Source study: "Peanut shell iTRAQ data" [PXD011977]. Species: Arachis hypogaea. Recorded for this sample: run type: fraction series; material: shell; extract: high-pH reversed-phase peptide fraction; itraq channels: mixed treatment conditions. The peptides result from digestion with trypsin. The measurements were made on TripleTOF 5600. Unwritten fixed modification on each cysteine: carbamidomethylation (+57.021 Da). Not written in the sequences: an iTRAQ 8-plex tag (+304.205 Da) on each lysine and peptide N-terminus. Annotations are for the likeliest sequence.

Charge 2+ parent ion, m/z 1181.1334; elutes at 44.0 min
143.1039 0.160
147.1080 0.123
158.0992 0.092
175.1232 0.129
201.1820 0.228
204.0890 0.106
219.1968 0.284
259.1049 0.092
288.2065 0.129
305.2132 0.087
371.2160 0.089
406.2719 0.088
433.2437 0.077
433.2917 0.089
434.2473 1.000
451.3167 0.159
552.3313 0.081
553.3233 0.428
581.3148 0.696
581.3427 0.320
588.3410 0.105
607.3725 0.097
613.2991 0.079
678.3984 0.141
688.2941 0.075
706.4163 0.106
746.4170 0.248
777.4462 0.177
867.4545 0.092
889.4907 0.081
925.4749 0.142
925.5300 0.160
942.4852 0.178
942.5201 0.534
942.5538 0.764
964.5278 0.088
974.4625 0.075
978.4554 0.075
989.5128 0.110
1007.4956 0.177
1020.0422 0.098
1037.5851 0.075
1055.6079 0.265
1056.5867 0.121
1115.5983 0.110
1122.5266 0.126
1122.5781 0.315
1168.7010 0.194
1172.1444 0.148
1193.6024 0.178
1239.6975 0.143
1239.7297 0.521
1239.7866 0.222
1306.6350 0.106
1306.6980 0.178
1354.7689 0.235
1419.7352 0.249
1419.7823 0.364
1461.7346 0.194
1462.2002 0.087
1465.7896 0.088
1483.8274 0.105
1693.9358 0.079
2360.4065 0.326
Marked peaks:
588.3410 y(5)
746.4170 y(7)
942.5201 y(9)
1055.6079 y(10)
1168.7010 y(11)
1239.7297 y(12)
1354.7689 y(13)
1483.8274 y(14)
964.5278 y(18)++
434.2473 b(1)
581.3148 b(2)
777.4462 b(4)
1122.5781 b(7)
1193.6024 b(8)
1306.6980 b(9)
1419.7823 b(10)
1465.7896 y(14)-H2O
989.5128 b(6)-H2O
553.3233 a(2)
1172.1444 prec-H2O++
305.2132 tag ion
Top hit: EFPVTEDALLPVGTSLNVR, probability 0.99
Modified residues: only the fixed ones | Elemental formula: C99[13C]7H173N26[15N]O33 | Mass error: -15.7 ppm | Explained intensity: 49% | Bonds covered: 11 of 18 | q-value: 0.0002 | Residues the ladder does not order: P3-V4, P11-V12, G13-T14, S15-R19